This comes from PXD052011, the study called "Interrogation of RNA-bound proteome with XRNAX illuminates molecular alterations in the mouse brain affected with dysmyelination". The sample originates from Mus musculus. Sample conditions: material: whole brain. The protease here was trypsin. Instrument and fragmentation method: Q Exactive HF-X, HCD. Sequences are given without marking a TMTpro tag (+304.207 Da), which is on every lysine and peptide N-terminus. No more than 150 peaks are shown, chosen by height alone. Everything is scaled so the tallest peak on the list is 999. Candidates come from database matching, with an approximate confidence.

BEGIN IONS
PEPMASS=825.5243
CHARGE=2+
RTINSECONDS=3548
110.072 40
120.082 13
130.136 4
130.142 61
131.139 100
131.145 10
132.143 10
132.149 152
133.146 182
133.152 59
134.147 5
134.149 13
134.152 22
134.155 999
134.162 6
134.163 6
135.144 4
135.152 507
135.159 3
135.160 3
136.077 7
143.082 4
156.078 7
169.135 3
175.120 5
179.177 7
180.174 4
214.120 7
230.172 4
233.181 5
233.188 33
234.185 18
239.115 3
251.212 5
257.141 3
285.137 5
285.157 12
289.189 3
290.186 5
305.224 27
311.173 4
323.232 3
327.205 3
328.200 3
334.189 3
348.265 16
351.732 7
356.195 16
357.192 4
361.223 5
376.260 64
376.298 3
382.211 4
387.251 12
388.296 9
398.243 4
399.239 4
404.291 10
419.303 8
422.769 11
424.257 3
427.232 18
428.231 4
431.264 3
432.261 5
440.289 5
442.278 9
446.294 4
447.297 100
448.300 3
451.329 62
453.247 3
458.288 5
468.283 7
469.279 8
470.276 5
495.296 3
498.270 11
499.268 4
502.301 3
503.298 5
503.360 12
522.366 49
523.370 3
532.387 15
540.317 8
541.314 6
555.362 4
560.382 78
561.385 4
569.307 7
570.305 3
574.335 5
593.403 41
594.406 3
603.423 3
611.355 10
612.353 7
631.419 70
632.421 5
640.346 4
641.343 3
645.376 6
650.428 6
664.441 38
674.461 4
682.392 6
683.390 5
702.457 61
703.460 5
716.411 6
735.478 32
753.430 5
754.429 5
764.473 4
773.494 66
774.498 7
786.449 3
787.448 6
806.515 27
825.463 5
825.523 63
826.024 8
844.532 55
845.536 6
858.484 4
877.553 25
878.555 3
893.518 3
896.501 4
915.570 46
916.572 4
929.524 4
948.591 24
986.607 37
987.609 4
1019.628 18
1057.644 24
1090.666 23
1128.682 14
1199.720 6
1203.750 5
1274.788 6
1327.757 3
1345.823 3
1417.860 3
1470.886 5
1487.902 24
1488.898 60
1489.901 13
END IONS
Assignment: AAIAAAAAAAAAK [99%]
Calculated mass: 1649.0121 Da
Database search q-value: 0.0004
Protein: Large ribosomal subunit protein eL14 (Rpl14, Q9CR57)
Protein positions: 148-160
Organism: Mus musculus
Identified fragments:
134.155,tag reporter
135.152,tag reporter
133.146,tag reporter
132.149,tag reporter
131.139,tag reporter
447.297,b2
560.382,b3
631.419,b4
773.494,b6
376.260,b1
825.523,p²⁺
451.329,y1
130.142,tag reporter
702.457,b5
133.152,tag reporter
844.532,b7
522.366,y2
915.570,b8
593.403,y3
664.441,y4
986.607,b9
735.478,y5
806.515,y6
877.553,y7
1057.644,b10
948.591,y8
1090.666,y10
134.152,tag reporter
1019.628,y9
532.387,a3
1128.682,b11
134.149,tag reporter
285.157,internal-AAAA
131.145,tag reporter
132.143,tag reporter
419.303,a2
826.024,p²⁺ 13C
774.498,b6 13C
214.120,internal-AAA
1199.720,b12
845.536,b7 13C
1274.788,y12
1203.750,y11
703.460,b5 13C
134.147,tag reporter
632.421,b4 13C
130.136,tag reporter
135.144,tag reporter
987.609,b9 13C
674.461,a5
561.385,b3 13C
916.572,b8 13C
143.082,internal-AA
448.300,b2 13C
603.423,a4
594.406,y3 13C
135.160,tag reporter
523.370,y2 13C
878.555,y7 13C
327.205,internal-AIAA
135.159,tag reporter